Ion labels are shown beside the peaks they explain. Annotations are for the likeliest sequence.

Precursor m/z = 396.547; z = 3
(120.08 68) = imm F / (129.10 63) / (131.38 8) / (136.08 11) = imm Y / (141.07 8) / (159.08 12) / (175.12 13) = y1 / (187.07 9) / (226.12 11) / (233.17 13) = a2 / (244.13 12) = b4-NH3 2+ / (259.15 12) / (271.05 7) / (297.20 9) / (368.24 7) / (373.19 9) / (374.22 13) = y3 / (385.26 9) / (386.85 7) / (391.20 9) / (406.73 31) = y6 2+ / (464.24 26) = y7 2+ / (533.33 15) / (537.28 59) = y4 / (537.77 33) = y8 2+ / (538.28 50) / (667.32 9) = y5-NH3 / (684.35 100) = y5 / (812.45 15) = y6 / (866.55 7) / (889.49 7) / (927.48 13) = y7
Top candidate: IFDKFYQAR [almost certain]
Modifications: none
Formula: C57H82N14O14
Calculated monoisotopic mass: 1186.6135 Da
Bonds covered: 7 of 8
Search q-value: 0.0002
Protein: histidine kinase (C3Y92_04455, A0A4P6HRG1)
Observed mass: 1186.619 Da
Residues the ladder does not order: Q7-A8

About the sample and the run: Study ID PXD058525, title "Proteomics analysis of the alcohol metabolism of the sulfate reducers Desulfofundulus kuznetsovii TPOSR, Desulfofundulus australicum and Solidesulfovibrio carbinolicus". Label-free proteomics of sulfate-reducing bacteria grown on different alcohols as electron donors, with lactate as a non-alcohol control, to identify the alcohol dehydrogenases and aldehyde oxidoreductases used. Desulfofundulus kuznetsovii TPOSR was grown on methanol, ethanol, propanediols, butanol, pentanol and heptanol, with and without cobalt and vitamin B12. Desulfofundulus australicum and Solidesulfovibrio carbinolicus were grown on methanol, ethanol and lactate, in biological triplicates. The digesting enzyme was trypsin. Mass spectrometer: Orbitrap Exploris 480. Fragmentation method: HCD.